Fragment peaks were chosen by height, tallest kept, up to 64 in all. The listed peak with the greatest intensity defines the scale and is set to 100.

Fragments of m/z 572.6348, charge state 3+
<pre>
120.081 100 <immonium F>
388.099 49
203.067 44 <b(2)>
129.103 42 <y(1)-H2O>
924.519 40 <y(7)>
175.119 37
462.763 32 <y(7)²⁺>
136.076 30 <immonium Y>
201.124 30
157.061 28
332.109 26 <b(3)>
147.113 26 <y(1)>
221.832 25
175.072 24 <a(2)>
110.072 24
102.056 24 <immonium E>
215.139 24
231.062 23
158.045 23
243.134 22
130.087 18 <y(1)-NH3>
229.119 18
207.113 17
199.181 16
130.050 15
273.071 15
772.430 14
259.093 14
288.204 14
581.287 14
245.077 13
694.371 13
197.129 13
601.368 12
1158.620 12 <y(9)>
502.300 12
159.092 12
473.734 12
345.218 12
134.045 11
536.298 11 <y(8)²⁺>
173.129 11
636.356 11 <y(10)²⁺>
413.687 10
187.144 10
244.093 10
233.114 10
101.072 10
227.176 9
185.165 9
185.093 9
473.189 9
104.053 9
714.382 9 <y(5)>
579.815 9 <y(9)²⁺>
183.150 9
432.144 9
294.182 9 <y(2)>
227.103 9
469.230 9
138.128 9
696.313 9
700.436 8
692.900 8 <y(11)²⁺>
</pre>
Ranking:
  SDELISFPLKEYFK, 0.99
PTMs: none; Molecular formula: C82H122N16O24; Calculated monoisotopic mass: 1714.8818 Da; Mass error: +0.5 ppm; Bond coverage: 9 of 13; From protein: ATPase MORC2 (MORC2, Q9Y6X9); Protein positions: 939-952; Observed mass: 1714.883 Da

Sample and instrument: The sample was taken from Homo sapiens. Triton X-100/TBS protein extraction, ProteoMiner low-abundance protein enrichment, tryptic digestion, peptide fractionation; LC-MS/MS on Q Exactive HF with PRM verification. Fragment ions were generated by HCD.